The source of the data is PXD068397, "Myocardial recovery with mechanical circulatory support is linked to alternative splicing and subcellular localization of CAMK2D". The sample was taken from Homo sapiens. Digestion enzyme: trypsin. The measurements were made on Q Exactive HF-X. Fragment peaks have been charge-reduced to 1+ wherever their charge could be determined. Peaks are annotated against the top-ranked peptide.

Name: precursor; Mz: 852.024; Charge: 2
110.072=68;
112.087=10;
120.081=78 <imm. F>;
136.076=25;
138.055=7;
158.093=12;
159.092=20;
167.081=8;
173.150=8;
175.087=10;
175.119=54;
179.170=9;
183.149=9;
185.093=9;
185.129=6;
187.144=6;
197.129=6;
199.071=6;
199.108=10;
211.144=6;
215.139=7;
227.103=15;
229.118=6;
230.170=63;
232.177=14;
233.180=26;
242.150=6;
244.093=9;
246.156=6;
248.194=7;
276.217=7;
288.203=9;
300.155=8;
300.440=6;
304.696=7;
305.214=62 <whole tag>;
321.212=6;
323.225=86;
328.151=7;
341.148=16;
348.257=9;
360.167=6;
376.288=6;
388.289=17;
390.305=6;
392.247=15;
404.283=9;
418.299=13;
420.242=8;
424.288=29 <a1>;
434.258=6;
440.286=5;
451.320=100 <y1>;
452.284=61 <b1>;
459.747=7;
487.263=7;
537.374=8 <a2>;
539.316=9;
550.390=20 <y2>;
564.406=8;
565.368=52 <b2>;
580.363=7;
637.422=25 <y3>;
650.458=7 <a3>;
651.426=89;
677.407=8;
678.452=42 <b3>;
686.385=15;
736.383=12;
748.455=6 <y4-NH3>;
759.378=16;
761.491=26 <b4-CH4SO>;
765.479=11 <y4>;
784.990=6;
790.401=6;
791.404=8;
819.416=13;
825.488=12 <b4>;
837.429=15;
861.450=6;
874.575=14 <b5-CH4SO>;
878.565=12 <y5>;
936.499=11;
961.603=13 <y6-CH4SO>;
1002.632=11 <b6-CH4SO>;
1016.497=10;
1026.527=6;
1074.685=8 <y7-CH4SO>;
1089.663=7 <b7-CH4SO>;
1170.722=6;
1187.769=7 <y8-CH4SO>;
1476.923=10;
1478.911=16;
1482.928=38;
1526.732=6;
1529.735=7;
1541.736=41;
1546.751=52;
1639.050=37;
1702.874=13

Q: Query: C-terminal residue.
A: K, that is, lysine.

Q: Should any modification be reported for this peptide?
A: Yes, it is modified: a TMTpro tag on the N-terminus, oxidation on M4 and a TMTpro tag on K9.

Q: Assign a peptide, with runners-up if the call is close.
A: [TMTpro]-FLLM[Oxidation]LQSVK[TMTpro]
Reliability: 0.99

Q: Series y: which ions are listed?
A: y1, y2, y3, y4 and y5.